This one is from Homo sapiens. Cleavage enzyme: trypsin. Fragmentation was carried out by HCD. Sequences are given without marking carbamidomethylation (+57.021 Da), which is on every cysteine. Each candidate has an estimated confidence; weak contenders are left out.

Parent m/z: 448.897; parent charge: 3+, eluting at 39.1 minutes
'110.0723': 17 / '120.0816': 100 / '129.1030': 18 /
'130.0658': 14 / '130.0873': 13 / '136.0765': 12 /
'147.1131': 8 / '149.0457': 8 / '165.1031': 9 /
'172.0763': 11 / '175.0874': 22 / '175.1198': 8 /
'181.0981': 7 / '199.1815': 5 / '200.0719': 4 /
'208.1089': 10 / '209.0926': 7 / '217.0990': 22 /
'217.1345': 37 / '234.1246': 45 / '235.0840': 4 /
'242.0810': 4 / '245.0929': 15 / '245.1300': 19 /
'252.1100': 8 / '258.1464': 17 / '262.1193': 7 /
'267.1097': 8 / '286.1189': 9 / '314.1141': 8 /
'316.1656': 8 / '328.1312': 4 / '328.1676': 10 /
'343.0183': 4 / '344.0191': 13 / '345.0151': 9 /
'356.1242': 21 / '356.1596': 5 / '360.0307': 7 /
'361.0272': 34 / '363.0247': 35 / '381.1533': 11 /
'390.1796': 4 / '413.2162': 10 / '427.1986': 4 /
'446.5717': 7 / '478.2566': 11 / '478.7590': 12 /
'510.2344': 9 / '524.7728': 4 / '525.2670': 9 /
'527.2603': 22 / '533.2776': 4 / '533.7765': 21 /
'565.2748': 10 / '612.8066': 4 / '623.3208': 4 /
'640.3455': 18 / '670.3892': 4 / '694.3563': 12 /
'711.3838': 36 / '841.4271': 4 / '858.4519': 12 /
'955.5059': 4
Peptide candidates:
- NFQPFALNHQ(+0.98)K | 98%
Molecular formula: C62H89N17O17 | Backbone bonds with an ion: 8 of 10 | Source protein: E3 ubiquitin-protein transferase RMND5A (RMND5A, Q9H871) | Protein positions: 219-229 | Organism: Homo sapiens | Observed mass: 1343.669 Da | Stretches of unproven order: N1-F2, H9-Q10
Matched peaks:
| m/z | ion |
|---|---|
| 110.0723 | imm. H |
| 120.0816 | imm. F |
| 129.1030 | y1-18 |
| 130.0873 | y1-17 |
| 147.1131 | y1 |
| 217.1345 | internal PF-28 |
| 234.1246 | a2 |
| 245.0929 | b2-17 |
| 245.1300 | internal PF |
| 252.1100 | internal NH |
| 258.1464 | y2-18 |
| 262.1193 | b2 |
| 267.1097 | internal HQ(+0.98) |
| 316.1656 | internal PFA |
| 381.1533 | internal NHQ(+0.98) |
| 390.1796 | b3 |
| 413.2162 | y3 |
| 478.2566 | y8^2 |
| 478.7590 | y8^2 M+1 |
| 510.2344 | y4-17 |
| 527.2603 | y4 |
| 533.7765 | y9-17^2 |
| 623.3208 | y5-17 |
| 640.3455 | y5 |
| 694.3563 | y6-17 |
| 711.3838 | y6 |
| 841.4271 | y7-17 |
| 858.4519 | y7 |
| 955.5059 | y8 |